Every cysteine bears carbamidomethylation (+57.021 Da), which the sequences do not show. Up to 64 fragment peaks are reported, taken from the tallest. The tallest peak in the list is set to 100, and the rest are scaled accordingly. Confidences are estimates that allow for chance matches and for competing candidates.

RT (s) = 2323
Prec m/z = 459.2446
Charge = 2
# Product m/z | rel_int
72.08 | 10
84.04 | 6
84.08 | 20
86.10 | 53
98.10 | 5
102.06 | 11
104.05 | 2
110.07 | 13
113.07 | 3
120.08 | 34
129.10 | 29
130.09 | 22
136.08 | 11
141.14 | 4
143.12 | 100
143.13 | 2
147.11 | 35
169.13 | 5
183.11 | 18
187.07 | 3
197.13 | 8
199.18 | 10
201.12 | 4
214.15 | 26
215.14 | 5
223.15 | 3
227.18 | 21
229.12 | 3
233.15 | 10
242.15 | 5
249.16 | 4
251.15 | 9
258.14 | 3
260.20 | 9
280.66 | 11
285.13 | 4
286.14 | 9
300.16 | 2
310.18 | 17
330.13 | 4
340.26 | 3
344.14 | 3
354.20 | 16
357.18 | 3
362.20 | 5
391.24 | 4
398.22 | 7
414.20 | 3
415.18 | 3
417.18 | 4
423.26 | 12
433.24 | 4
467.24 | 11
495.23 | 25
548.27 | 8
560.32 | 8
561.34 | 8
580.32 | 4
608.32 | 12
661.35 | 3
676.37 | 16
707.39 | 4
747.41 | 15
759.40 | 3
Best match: (pyro)-QVFHLYK
Confidence: fairly confident, 90%
Mods: cyclisation to pyroglutamate on the N-terminus | Elemental formula: C46H64N10O10 | Calculated monoisotopic mass: 916.4807 Da | Intensity explained: 54% | Bond coverage: 5 of 6 | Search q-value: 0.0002
Assigned peaks: 147.11 = y1+, 310.18 = y2+, 423.26 = y3+, 560.32 = y4+, 280.66 = y4++, 707.39 = y5+, 354.20 = y5++, 495.23 = b4+, 608.32 = b5+, 129.10 = y1-H2O+, 130.09 = y1-NH3+, 84.04 = a1+, 183.11 = a2+, 467.24 = a4+, 580.32 = a5+, 223.15 = internal-HL-CO, 251.15 = internal-HL, 285.13 = internal-FH, 398.22 = internal-FHL, 72.08 = V immonium, 84.08 = K-NH3 immonium, 86.10 = L/I immonium, 110.07 = H immonium, 120.08 = F immonium, 136.08 = Y immonium
Likely interfering peptide: VDDLAAELDASQK (3+), giving 330.13 = b3+, 362.20 = y3+, 433.24 = y4+, 548.27 = y5+, 661.35 = y6+

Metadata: Organism: Psylliodes chrysocephalus. Sample conditions: material: whole body, adult females (pool of 4). The proteins had been digested by trypsin. Peptides were fragmented with HCD and the spectra were recorded on Q Exactive.